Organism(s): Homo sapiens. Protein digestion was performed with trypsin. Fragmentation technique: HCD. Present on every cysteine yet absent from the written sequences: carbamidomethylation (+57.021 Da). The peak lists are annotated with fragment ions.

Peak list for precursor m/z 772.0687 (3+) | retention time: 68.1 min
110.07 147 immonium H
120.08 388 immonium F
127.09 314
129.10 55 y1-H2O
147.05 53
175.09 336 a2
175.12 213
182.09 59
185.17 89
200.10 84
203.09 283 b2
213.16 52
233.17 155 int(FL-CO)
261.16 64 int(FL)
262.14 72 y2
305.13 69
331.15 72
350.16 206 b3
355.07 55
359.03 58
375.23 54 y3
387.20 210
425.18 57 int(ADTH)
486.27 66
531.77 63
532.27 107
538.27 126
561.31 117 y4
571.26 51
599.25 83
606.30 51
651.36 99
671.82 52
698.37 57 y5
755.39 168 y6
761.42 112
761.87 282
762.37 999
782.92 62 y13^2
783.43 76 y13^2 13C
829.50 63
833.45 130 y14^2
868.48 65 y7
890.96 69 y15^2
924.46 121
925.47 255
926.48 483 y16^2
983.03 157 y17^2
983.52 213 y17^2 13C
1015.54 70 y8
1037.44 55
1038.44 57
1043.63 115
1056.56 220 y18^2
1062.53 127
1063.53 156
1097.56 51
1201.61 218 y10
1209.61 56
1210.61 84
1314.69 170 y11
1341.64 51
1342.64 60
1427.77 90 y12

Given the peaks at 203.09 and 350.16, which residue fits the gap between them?
Spacing 147.07 -> phenylalanine (F), residue mass 147.07.

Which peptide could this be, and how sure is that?
AMFLADTHLLGEFLGHWLDK
Match confidence: 0.99
Other candidates: none

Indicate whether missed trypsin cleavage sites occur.
Zero missed sites.

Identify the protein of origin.
Metallophosphoesterase 1 (MPPE1, Q53F39), residues 72 to 91.

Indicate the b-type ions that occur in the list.
b2 and b3.

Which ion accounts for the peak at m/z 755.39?
The peak at m/z 755.39 comes from y6, that is, the last 6 residues (GHWLDK), charge 1+.